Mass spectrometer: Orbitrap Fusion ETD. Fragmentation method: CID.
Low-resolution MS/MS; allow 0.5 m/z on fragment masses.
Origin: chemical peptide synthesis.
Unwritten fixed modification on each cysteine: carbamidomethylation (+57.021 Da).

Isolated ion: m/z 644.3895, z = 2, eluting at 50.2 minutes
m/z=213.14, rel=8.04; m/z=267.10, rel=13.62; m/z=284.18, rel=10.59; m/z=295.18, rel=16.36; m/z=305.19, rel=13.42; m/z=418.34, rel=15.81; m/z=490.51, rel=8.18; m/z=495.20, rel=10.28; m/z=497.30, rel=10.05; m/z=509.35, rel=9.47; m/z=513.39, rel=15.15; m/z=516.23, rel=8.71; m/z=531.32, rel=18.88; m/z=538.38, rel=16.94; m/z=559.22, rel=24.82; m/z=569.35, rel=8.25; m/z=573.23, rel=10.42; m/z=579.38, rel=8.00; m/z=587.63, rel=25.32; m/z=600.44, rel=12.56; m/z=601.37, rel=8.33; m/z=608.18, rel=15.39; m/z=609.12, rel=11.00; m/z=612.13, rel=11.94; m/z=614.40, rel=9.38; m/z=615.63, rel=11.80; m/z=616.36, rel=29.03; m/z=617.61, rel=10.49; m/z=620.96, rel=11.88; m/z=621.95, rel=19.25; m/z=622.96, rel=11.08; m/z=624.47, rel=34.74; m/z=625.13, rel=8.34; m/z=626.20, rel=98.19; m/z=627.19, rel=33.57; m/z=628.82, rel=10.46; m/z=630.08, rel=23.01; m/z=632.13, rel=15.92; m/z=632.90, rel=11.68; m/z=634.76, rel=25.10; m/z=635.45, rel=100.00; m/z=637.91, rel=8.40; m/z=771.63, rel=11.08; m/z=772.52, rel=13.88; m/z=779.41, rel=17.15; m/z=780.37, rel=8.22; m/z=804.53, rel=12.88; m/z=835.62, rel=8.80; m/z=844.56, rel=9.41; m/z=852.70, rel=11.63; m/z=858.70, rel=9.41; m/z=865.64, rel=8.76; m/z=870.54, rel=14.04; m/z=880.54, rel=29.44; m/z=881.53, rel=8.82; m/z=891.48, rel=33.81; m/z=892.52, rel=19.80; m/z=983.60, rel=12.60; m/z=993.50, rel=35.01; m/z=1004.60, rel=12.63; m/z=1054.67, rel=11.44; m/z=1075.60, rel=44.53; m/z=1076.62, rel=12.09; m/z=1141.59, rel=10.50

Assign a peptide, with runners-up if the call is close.
LVALSCLLLASK (confidence 99%)

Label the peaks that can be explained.
305.19 (y3), 418.34 (y4), 531.32 (y5), 804.53 (y7), 891.48 (y8), 1004.60 (y9), 1075.60 (y10), 538.38 (y10^2+), 213.14 (b2), 284.18 (b3), 870.54 (b8), 983.60 (b9), 1054.67 (b10), 1141.59 (b11), 616.36 (a6), 635.45 (parent-H2O^2+), 892.52 (y8 M+1), 1076.62 (y10 M+1)

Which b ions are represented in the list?
b2, b3, b8, b9, b10 and b11.